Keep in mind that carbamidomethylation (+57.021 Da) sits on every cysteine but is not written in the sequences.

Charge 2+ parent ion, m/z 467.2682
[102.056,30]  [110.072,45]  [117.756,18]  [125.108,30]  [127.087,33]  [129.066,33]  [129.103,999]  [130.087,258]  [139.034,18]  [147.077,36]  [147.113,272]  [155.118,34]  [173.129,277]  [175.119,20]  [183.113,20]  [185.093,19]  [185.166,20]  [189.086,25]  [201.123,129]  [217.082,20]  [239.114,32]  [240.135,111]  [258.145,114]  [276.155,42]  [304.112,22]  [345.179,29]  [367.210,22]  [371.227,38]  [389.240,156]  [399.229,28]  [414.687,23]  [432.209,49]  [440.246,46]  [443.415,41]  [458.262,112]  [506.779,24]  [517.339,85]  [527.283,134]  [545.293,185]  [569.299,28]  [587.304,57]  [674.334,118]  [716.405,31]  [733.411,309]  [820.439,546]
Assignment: LSSEKLEK
Match probability: 95%
Modifications: none
Elemental formula: C40H72N10O15
Calculated monoisotopic mass: 932.5179 Da
Error: +4.3 ppm
Cleavages seen: 6 of 7
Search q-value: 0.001
Source protein: Uncharacterized protein (FUT82_15435, A0A0B7GUU1)
Precursor neutral mass: 932.522 Da
Order not shown by the fragments: S3-E4
Marked peaks: imm(E) = 102.06 | y1-18 = 129.10 | y1-17 = 130.09 | y1 = 147.11 | a2 = 173.13 | b2-18 = 183.11 | internal-SE-28 = 189.09 | b2 = 201.12 | internal-SE = 217.08 | y2-18 = 258.15 | y2 = 276.16 | internal-SSE = 304.11 | internal-SEK = 345.18 | y6^2 = 367.21 | y3-18 = 371.23 | y3 = 389.24 | internal-SSEK = 432.21 | prec-18^2 = 458.26 | y4 = 517.34 | b5-18 = 527.28 | b5 = 545.29 | y6 = 733.41 | y7 = 820.44

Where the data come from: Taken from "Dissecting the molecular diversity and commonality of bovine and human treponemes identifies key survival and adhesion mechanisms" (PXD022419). Recorded for this sample: material: cell pellet. Digestion of the proteins employed trypsin. MS instrument: Q Exactive.